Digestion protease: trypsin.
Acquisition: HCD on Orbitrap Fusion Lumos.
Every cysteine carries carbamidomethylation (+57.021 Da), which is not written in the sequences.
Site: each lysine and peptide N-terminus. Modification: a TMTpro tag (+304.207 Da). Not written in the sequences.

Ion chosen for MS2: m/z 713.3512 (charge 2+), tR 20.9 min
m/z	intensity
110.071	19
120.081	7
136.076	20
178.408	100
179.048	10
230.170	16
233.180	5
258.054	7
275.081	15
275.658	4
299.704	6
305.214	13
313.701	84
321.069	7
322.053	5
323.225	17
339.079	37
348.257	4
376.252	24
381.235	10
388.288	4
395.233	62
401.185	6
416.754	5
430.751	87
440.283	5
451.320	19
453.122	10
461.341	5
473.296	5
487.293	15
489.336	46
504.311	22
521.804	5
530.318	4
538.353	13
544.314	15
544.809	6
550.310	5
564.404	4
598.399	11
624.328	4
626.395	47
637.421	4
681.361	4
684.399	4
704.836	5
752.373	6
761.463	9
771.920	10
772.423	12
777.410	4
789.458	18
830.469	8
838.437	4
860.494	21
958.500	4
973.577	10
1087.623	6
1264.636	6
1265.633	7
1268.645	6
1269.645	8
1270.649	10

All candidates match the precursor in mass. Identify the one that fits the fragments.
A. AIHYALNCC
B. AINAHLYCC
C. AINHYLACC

Answer: A
For the b and y ions, the match counts are 15 for A, 7 for B and 7 for C.

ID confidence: 0.99
Assigned peaks:
imm H 110.071
imm Y 136.076
y(1) 179.048
int(NC) 275.081
whole tag 305.214
y(2)-18 321.069
y(2) 339.079
a(1) 348.257
b(1) 376.252
b(4)^2+ 395.233
b(5)^2+ 430.751
y(3) 453.122
a(2) 461.341
b(6)^2+ 487.293
b(2) 489.336
b(7)^2+ 544.314
a(3) 598.399
b(8)^2+ 624.328
b(3) 626.395
precursor-17^2+ 704.836
a(4) 761.463
b(4) 789.458
b(5) 860.494
b(6) 973.577
b(7) 1087.623